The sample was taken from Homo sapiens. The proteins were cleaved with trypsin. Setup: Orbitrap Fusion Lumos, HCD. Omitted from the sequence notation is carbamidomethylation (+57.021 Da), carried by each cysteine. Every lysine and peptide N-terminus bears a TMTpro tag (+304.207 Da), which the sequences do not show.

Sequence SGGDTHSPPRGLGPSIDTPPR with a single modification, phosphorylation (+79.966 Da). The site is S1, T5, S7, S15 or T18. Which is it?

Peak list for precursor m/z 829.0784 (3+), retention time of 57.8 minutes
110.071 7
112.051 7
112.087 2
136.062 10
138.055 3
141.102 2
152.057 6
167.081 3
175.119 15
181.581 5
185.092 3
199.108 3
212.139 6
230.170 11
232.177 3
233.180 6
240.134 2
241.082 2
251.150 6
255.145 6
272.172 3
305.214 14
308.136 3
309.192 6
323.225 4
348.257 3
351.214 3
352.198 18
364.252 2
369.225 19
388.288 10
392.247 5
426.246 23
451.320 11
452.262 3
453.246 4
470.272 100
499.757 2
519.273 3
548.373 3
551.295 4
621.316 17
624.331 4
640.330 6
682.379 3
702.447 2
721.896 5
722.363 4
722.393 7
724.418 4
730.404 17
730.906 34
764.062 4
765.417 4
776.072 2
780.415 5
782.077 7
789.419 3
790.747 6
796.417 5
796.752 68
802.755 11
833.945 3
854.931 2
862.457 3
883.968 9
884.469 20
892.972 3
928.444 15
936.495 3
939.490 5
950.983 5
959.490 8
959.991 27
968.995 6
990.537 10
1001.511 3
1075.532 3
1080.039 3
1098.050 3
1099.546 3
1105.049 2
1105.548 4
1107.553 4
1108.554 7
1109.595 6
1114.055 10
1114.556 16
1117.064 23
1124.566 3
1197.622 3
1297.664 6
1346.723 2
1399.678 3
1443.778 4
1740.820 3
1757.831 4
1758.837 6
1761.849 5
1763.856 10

Putting the modification on S7 matches b5+ at 722.363 and y16+ at 1763.856; putting it on T5 does not. Agreement with b1+ at 392.247, b4+ at 621.316 and y16+ at 1763.856 is found for S7 but not for S1. The signal assigned to y14++ at 730.404, y9+ at 939.490 and y11+ at 1109.595 is compatible with S7 and not with S15. The modification sits at S7, so the peptide is SGGDTHS[+79.9663]PPRGLGPSIDTPPR.

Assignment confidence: very high, 98%
Labelled peaks: 175.119: y1+, 272.172: y2+, 369.225: y3+, 470.272: y4+, 939.490: y9+, 1109.595: y11+, 730.404: y14++, 1763.856: y16+, 392.247: b1+, 621.316: b4+, 722.363: b5+, 255.145: y2-NH3+, 351.214: y3-H2O+, 352.198: y3-NH3+, 452.262: y4-H2O+, 453.246: y4-NH3+, 721.896: y14-NH3++, 883.968: y17-H3PO4++, 928.444: b7-H3PO4+, 959.490: b17-H3PO4++, 364.252: a1+, 796.417: p-H3PO4+++, 110.071: immonium H, 112.087: immonium R-NH3, 305.214: intact tag, 722.393: y14-NH3++ M+1